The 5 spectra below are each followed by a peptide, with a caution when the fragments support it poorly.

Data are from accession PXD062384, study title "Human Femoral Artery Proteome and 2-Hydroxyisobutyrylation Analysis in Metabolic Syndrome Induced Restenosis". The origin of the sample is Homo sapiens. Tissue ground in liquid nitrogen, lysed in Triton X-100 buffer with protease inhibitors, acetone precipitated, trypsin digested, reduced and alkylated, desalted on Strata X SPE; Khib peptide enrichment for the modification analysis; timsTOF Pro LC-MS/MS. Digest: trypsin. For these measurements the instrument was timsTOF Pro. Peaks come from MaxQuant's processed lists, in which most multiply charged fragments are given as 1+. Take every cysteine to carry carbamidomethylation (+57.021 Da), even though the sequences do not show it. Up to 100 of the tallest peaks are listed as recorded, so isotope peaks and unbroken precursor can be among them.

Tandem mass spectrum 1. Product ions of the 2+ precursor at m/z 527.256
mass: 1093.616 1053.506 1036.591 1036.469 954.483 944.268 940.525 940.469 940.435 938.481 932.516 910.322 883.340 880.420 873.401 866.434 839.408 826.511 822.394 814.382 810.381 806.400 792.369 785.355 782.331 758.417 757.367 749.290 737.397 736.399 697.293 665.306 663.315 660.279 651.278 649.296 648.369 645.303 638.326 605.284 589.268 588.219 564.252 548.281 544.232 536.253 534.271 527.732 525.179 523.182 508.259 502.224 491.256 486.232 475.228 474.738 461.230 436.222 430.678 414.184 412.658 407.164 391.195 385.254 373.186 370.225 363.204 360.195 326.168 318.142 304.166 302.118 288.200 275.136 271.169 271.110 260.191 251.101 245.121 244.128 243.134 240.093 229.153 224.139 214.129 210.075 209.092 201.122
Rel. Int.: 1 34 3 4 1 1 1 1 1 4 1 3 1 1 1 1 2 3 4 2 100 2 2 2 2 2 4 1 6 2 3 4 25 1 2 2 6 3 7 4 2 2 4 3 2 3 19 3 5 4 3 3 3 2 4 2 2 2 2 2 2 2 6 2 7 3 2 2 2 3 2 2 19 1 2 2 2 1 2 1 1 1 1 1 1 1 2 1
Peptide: DKFEMDLR (prob. 99%)
Protein's organism: Homo sapiens
Annotated peaks: 288.200 y(2), 534.271 y(4), 663.315 y(5), 810.381 y(6), 938.481 y(7), 244.128 b(2), 391.195 b(3), 651.278 b(5), 645.303 y(5)-H2O, 792.369 y(6)-H2O, 461.230 y(7)-NH3 2+, 373.186 b(3)-H2O, 502.224 b(4)-H2O, 749.290 b(6)-NH3, 363.204 a(3), 1053.506 precursor, 523.182 internal FEMD, 536.253 internal KFEM

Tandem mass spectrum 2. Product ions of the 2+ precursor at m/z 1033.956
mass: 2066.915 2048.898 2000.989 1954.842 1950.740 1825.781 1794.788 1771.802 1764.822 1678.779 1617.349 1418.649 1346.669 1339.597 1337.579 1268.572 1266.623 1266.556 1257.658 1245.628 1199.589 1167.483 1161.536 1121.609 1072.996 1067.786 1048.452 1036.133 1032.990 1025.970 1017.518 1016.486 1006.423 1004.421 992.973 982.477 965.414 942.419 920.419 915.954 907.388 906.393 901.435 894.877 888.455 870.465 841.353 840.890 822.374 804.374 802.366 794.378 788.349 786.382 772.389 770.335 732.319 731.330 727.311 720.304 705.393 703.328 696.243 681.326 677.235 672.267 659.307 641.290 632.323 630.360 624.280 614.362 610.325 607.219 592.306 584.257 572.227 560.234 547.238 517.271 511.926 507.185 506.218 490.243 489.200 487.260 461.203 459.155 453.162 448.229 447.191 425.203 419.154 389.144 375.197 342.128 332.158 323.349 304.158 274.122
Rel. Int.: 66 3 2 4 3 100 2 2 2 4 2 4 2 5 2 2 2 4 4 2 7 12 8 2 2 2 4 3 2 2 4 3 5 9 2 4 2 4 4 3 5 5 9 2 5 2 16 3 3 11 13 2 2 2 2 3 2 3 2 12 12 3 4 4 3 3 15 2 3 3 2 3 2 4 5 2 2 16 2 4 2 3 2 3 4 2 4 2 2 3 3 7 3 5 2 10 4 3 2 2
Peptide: ICDPYAWLEDPDSEQTK (prob. 90%)
Protein's organism: Homo sapiens
Annotated peaks: 592.306 y(5), 804.374 y(7), 1048.452 y(9), 1161.536 y(10), 1418.649 y(12), 1678.779 y(14), 274.122 b(2), 389.144 b(3), 720.304 b(6), 906.393 b(7), 487.260 y(4)-H2O, 2066.915 precursor, 907.388 b(7) M+1

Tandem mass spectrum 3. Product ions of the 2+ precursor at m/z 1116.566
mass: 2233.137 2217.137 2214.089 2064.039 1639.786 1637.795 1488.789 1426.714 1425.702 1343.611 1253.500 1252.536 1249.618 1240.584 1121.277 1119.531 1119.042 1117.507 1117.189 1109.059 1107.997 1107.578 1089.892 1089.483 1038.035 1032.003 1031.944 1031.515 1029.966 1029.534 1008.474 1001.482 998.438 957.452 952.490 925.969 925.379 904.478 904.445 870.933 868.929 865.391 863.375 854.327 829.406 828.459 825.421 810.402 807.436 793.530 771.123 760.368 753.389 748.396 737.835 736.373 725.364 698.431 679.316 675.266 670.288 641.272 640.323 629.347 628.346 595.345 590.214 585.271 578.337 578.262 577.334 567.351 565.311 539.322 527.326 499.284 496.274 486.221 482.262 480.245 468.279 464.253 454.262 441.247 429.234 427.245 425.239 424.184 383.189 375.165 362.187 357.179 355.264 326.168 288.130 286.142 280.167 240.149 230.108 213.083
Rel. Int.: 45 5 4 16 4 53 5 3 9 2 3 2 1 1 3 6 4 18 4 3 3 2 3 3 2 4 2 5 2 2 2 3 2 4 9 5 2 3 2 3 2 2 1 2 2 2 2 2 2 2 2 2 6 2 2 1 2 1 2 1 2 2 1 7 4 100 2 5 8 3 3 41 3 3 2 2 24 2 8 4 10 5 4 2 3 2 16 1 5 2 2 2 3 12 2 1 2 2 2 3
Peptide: GLPDLVPDPNYVQASTYVQR (prob. 90%)
Protein's organism: Homo sapiens
Annotated peaks: 565.311 y(4), 753.389 y(6), 952.490 y(8), 1425.702 y(12), 1637.795 y(14), 868.929 y(15) 2+, 1031.515 y(18) 2+, 383.189 b(4), 496.274 b(5), 595.345 b(6), 807.436 b(8), 904.478 b(9), 736.373 y(6)-NH3, 810.402 y(14)-H2O 2+, 577.334 b(6)-H2O, 1001.482 b(10)-NH3, 468.279 a(5), 567.351 a(6), 1107.578 precursor-H2O 2+, 326.168 internal LPD, 375.165 internal PNY, 424.184 internal PDPN, 425.239 internal PDLV, 1426.714 y(12) M+1

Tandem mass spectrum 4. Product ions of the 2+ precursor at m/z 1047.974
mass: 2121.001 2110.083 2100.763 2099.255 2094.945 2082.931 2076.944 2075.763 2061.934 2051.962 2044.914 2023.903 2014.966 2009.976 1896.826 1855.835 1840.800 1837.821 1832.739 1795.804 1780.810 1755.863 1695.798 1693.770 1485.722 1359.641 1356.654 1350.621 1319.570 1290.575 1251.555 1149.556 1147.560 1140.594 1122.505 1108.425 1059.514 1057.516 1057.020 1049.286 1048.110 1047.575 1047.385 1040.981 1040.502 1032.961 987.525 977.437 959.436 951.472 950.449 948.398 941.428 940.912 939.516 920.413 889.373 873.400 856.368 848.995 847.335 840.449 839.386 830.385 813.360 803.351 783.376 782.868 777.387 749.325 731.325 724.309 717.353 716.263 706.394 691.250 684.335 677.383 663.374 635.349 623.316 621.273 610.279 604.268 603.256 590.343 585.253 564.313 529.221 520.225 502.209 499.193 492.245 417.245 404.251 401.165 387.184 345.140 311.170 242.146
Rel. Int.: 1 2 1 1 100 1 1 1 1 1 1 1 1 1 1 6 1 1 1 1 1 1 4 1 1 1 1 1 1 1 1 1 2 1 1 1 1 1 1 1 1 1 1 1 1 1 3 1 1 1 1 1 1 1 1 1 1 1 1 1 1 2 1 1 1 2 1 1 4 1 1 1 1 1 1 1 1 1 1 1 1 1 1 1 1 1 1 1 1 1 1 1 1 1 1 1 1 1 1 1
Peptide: AWGSECEKCPLPGTEAFR (prob. 60%) / another sequence or form (prob. 40%)
Annotated peaks: 623.316 y(5), 777.387 y(7), 987.525 y(9), 1147.560 y(10), 782.868 y(13) 2+, 1693.770 y(14), 1780.810 y(15), 1837.821 y(16), 2023.903 y(17), 691.250 b(6), 948.398 b(8), 1108.425 b(9), 2094.945 precursor, 783.376 y(13) 2+ M+1

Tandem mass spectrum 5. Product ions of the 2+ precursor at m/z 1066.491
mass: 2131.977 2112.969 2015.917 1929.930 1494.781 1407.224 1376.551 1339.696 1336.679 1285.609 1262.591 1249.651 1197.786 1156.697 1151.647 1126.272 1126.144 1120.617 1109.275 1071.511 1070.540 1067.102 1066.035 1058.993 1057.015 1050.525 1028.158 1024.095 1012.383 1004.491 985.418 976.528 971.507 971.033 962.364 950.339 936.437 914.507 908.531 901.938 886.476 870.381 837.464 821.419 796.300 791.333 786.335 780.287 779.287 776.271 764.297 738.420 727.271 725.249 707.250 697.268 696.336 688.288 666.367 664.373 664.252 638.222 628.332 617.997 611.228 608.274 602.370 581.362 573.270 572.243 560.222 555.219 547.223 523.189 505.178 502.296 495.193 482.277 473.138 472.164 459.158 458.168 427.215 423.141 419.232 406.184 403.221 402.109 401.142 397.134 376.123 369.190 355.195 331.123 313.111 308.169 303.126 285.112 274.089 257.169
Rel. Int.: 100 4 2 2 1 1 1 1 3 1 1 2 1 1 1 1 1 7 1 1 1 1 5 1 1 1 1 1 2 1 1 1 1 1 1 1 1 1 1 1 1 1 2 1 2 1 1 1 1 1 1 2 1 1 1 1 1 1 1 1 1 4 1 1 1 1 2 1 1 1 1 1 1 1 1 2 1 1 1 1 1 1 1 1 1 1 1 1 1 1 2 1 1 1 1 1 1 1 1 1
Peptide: DSGACFSASEPDAVHVVLDR (prob. 99%)
Protein's organism: Homo sapiens
Annotated peaks: 403.221 y(3), 502.296 y(4), 738.420 y(6), 908.531 y(8), 1120.617 y(10), 1249.651 y(11), 1336.679 y(12), 1494.781 y(14), 821.419 y(15) 2+, 1929.930 y(18), 331.123 b(4), 638.222 b(6), 725.249 b(7), 796.300 b(8), 1012.383 b(10), 313.111 b(4)-H2O, 473.138 b(5)-H2O, 707.250 b(7)-H2O, 1376.551 b(14)-H2O, 2131.977 precursor